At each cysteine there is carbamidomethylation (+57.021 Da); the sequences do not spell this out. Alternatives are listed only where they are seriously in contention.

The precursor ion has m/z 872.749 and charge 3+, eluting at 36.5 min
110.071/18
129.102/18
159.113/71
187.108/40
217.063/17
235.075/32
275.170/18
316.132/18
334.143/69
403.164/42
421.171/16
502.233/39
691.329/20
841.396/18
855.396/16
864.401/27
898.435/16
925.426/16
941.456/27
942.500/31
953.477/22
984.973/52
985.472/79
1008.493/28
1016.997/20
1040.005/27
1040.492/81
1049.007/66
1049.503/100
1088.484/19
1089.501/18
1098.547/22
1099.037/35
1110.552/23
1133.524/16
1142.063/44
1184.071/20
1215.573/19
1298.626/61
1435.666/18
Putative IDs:
- SVM[+15.9949]SVQSSLVM[+15.9949]HPIYAYGTEEQK: 0.99
Mods: oxidation on M3 and oxidation on M11; Formula: C113H178N28O39S2; Calculated monoisotopic mass: 2615.2247 Da; Intensity explained: 82%; Bonds covered: 13 of 22; Observed mass: 2615.225 Da; Order not fixed by the main ion series: S1-V2, S8-L9, V10-M11, P13-I14, A16-Y17, G18-E21, Q22-K23
What each peak is: 275.170 y2 | 691.329 y6 | 925.426 y8 | 1088.484 y9 | 1298.626 y11 | 1435.666 y12 | 841.396 y14²⁺ | 941.456 y16²⁺ | 984.973 y17²⁺ | 1049.007 y18²⁺ | 1098.547 y19²⁺ | 1142.063 y20²⁺ | 1215.573 y21²⁺ | 187.108 b2 | 334.143 b3 | 421.171 b4 | 129.102 y1-H2O | 1016.997 y18-CH4SO²⁺ | 1040.005 y18-H2O²⁺ | 1040.492 y18-NH3²⁺ | 1133.524 y20-NH3²⁺ | 316.132 b3-H2O | 403.164 b4-H2O | 502.233 b5-H2O | 159.113 a2 | 217.063 int(M[+15.9949]S-H2O) | 235.075 int(M[+15.9949]S) | 110.071 imm H | 985.472 y17²⁺+i | 1049.503 y18²⁺+i

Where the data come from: The biological material was derived from Scophthalmus maximus. Digestion was done with trypsin. Data were collected with HCD fragmentation on Q Exactive HF.